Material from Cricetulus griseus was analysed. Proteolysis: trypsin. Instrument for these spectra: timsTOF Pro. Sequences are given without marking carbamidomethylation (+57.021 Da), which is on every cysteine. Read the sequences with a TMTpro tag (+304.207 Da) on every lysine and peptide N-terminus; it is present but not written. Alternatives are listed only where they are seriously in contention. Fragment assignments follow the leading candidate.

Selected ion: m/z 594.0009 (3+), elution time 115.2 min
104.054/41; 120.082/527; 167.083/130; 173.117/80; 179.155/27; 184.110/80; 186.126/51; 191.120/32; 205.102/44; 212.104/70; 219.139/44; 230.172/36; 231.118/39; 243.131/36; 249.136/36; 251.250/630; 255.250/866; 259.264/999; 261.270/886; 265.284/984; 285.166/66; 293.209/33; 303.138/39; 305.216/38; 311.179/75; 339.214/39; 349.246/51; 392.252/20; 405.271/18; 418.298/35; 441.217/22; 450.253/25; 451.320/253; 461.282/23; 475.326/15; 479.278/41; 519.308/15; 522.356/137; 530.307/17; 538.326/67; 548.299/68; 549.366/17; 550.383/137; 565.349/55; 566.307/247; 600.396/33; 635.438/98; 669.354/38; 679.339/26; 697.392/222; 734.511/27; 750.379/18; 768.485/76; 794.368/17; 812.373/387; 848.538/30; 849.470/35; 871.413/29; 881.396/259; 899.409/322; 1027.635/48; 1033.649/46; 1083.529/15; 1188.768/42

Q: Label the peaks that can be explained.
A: 104.05 is immonium M | 120.08 is immonium F | 305.22 is intact tag | 392.25 is b1 | 451.32 is y1 | 479.28 is b2 | 538.33 is a3 | 548.30 is b3-18 | 550.38 is y2 | 566.31 is b3 | 679.34 is b4-18 | 768.49 is y4 | 794.37 is b5-18 | 812.37 is b5 | 871.41 is a6 | 881.40 is b6-18 | 899.41 is b6 | 1083.53 is b8

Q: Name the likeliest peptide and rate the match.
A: SSSMDSLAFVK (very strong, 99%)

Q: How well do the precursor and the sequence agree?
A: Error in ppm: +4.2 (calculated m/z 593.9984).